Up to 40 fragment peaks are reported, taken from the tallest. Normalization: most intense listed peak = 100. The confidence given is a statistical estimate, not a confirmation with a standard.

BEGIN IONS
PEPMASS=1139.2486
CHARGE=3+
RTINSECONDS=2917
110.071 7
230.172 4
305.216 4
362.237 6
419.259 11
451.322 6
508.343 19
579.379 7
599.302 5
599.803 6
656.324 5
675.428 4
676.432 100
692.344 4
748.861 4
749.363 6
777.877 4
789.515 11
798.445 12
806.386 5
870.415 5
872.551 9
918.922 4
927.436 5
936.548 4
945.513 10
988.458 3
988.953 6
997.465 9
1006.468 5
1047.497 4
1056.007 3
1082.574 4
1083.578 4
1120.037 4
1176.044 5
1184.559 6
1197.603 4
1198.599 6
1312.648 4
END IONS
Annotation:
676.432 → y(4)
508.343 → y(2)
798.445 → b(6)
789.515 → y(5)
419.259 → b(2)
945.513 → b(7)
872.551 → y(6)-CH4SO
997.465 → b(18)-NH3(2+)
579.379 → y(3)
110.071 → Imm-H
362.237 → b(1)
599.803 → b(9)(2+) isotope
451.322 → y(1)
749.363 → b(12)(2+) isotope
1198.599 → b(9) isotope
599.302 → b(9)(2+)
656.324 → b(10)(2+)
1197.603 → b(9)
936.548 → y(6)
1083.578 → b(8) isotope
305.216 → cleaved tag
1082.574 → b(8)
748.861 → b(12)(2+)
Leading candidate: (+304.21)-GGPPGQFHDNANGGQNGTVQEIM(+15.99)IPAGK(+304.21)
Confidence: 0.99
Modifications: a TMTpro tag on the N-terminus, oxidation on M23 and a TMTpro tag on K28; Chemical formula: C134[13C]14H233N39[15N]4O47S; Error: +0.1 ppm; Organism: Homo sapiens; Observed mass: 3414.724 Da; Residues whose order the peaks leave open: P3-Q6, A11-N12, G13-I22

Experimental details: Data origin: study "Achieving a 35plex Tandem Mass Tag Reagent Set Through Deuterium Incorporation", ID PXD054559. The sample comes from Homo sapiens. Sample conditions: material: cells. The sample was digested using trypsin. The experiment used HCD for fragmentation.